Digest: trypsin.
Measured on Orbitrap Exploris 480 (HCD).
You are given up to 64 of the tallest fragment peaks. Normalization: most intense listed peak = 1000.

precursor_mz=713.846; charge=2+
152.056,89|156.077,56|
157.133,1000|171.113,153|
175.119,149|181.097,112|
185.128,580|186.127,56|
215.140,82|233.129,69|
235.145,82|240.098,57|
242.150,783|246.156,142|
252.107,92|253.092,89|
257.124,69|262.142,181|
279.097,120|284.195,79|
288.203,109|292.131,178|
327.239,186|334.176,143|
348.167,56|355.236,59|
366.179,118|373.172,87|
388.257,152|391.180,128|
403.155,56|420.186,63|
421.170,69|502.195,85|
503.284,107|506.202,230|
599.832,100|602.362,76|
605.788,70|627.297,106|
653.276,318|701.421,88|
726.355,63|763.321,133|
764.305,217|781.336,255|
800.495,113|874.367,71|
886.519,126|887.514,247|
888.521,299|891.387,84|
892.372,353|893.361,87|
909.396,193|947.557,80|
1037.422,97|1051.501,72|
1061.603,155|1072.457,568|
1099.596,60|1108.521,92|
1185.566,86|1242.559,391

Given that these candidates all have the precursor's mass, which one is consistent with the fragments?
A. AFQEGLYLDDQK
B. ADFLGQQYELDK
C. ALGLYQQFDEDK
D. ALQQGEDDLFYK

(C)
Matched b and y fragment ions: 0 for A, 1 for B, 11 for C and 2 for D.

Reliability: almost certain
Peak identities: 157.13 = a2, 171.11 = internal-LG, 185.13 = b2, 242.15 = b3, 257.12 = internal-QQ, 262.14 = y2, 284.20 = internal-LGL, 292.13 = internal-YQ, 327.24 = a4, 334.18 = internal-GLY, 355.24 = b4, 373.17 = y3-18, 391.18 = y3, 420.19 = internal-YQQ, 506.20 = y4, 653.28 = y5, 763.32 = y6-18, 764.31 = y6-17, 781.34 = y6, 891.39 = y7-18, 892.37 = y7-17, 909.40 = y7, 1072.46 = y8, 1242.56 = y10